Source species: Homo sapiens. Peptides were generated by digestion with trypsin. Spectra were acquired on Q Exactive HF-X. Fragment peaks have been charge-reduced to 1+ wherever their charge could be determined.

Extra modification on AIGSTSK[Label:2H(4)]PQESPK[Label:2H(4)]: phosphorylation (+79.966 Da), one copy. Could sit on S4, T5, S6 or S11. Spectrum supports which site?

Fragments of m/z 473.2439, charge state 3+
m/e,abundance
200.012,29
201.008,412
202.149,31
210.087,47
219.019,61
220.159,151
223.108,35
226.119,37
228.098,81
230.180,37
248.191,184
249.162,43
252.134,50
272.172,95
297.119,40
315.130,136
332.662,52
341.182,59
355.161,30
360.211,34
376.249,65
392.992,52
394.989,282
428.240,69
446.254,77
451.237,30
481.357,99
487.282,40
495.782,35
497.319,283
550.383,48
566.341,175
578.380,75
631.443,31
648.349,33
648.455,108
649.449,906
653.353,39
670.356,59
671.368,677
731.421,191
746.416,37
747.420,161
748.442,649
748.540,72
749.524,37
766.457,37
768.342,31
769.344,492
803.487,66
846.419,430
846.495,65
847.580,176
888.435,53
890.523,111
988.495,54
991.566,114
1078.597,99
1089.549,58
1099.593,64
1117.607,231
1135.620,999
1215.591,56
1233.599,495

Site: S11. Peptide: AIGSTSK[Label:2H(4)]PQES[Phospho]PK[Label:2H(4)]. Ion evidence (y(7)++ at 451.237 and y(6) at 769.344) fits S11, not S6. The ion evidence from y(7)++ at 451.237, y(6) at 769.344 and y(8) at 988.495 matches a modified S11 and not a modification on T5. Placement on S11 fits y(6) at 769.344, y(8) at 988.495 and y(9) at 1089.549; placement on S4 does not.

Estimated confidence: 0.99
Fragment assignments: y(2)-H2O at 230.180, y(2) at 248.191, int. PQE at 355.161, y(4)-H3PO4 at 446.254, y(7)++ at 451.237, int. K[Label:2H(4)]PQE at 487.282, y(6)-H3PO4 at 671.368, y(6) at 769.344, y(7)-H3PO4 at 803.487, y(8)-H3PO4 at 890.523, y(8) at 988.495, y(9)-H3PO4 at 991.566, y(10)-H3PO4 at 1078.597, y(9) at 1089.549, y(11)-H3PO4 at 1135.620, y(11)-H2O at 1215.591, y(11) at 1233.599